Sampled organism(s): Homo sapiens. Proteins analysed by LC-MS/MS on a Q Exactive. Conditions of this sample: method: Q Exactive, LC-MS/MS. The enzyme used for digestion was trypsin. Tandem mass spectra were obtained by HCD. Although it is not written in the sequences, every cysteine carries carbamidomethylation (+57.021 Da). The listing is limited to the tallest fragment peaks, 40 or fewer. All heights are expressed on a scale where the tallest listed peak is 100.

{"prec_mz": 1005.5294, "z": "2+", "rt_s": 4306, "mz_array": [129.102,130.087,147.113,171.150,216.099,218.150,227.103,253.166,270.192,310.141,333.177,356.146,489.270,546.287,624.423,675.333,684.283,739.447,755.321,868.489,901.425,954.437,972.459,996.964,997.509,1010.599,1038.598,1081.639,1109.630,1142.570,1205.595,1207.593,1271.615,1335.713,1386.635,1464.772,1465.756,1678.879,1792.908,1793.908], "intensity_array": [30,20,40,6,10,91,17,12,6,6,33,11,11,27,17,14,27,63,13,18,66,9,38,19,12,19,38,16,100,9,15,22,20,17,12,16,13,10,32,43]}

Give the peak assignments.
129.102 = y1-H2O; 130.087 = y1-NH3; 147.113 = y1; 218.150 = y2; 227.103 = int. PE; 253.166 = b2-NH3; 270.192 = b2; 333.177 = y3; 356.146 = int. PEE; 489.270 = y5; 546.287 = y6; 624.423 = b5; 675.333 = y7; 739.447 = b6; 868.489 = b7; 901.425 = y9; 972.459 = y10; 1010.599 = a9; 1038.598 = b9; 1081.639 = a10; 1109.630 = b10; 1142.570 = y12; 1271.615 = y13; 1335.713 = b12; 1386.635 = y14; 1464.772 = b13; 1792.908 = b17; 1793.908 = b17 isotope

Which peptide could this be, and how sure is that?
1. IRQLIDEGIAPEEGGVDAK	very strong

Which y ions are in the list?
y1, y2, y3, y5, y6, y7, y9, y10, y12, y13 and y14.

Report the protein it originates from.
Zinc finger C3HC-type protein 1 (ZC3HC1, Q86WB0), residues 32 to 50.

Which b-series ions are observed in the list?
b2, b5, b6, b7, b9, b10, b12, b13 and b17.